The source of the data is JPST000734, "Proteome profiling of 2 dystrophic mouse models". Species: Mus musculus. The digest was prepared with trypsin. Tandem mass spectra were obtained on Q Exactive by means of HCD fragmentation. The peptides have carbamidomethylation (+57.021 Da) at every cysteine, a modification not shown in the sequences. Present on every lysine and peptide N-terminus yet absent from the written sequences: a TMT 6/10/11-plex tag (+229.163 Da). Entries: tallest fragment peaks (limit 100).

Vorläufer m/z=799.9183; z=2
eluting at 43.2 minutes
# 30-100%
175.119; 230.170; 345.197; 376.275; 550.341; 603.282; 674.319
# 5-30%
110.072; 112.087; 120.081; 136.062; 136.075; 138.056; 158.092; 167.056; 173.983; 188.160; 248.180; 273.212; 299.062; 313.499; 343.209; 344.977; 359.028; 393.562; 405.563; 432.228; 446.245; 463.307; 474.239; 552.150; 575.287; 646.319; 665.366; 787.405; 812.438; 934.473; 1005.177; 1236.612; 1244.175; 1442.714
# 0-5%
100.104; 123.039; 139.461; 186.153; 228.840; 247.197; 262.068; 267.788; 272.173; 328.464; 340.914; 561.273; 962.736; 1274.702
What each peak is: y1 at 376.28, y2 at 463.31, y3 at 550.34, y4 at 665.37, y5 at 812.44, b1 at 345.20, b2 at 474.24, b3 at 603.28, b4 at 674.32, b5 at 787.41, b6 at 934.47, a2 at 446.25, a3 at 575.29, imm F at 120.08, tag ion at 230.17
Proposed peptide: N[+0.9840]EEAIFDSSK
ID confidence: confident
Competing matches: none
Mods: deamidation on N1
Molecular formula: C64[13C]8H113N13[15N]2O25
Theoretical neutral mass: 1597.8241 Da
Precursor error: -1.3 ppm
Bond coverage: 9 of 9
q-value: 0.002
From protein: Titin (Ttn, A2ASS6)
Position in protein: 14464-14473
Taxon: Mus musculus
Neutral mass: 1597.822 Da
Order taken from the database: none